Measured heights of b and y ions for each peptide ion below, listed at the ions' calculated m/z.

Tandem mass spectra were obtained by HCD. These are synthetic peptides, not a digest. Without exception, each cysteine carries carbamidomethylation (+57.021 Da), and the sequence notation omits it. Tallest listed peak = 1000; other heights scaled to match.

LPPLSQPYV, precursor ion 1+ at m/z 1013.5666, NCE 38
211.144|979 = b2
281.150|302 = y2
308.197|1000 = b3
378.202|289 = y3
421.281|141 = b4
506.261|89 = y4
508.313|55 = b5
636.372|76 = b6
803.430|17 = y7
900.483|156 = y8

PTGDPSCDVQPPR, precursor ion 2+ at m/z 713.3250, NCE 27
175.119|15 = y1
199.108|135 = b2
256.129|29 = b3
272.172|20 = y2
369.224|409 = y3
371.156|714 = b4
436.208|3 = y7^2
468.209|18 = b5
497.283|69 = y4
528.251|296 = y9^2
555.241|22 = b6
585.764|26 = y10^2
596.352|108 = y5
614.275|24 = y11^2
664.799|79 = y12^2
711.378|53 = y6
715.272|18 = b7
830.299|58 = b8
871.409|64 = y7
929.367|25 = b9
958.441|72 = y8
1055.494|1000 = y9
1057.426|154 = b10
1154.478|4 = b11
1170.521|46 = y10
1227.542|229 = y11
1251.531|4 = b12
1328.590|99 = y12

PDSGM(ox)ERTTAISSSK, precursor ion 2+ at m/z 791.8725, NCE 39
147.113|569 = y1
213.087|417 = b2
234.145|1000 = y2
300.119|125 = b3
321.177|633 = y3
408.209|944 = y4
496.211|79 = b9^2
521.293|128 = y5
531.730|302 = b10^2
592.330|53 = y6
631.788|48 = b12^2
685.833|243 = y13^2
693.378|48 = y7
1062.452|235 = b10
1175.536|176 = b11
1262.568|45 = b12

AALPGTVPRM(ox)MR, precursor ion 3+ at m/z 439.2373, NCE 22
143.081|48 = b2
175.119|7 = y1
256.166|56 = b3
353.678|4 = y5^2
432.259|6 = b9^2
453.736|9 = y7^2
482.247|57 = y8^2
530.773|1000 = y9^2
571.296|3 = b11^2
587.315|105 = y10^2
622.834|24 = y11^2

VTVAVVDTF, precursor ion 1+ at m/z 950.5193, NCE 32
166.086|24 = y1
201.123|189 = b2
267.134|70 = y2
300.192|229 = b3
371.229|1000 = b4
382.161|20 = y3
470.297|299 = b5
569.366|15 = b6
684.393|13 = b7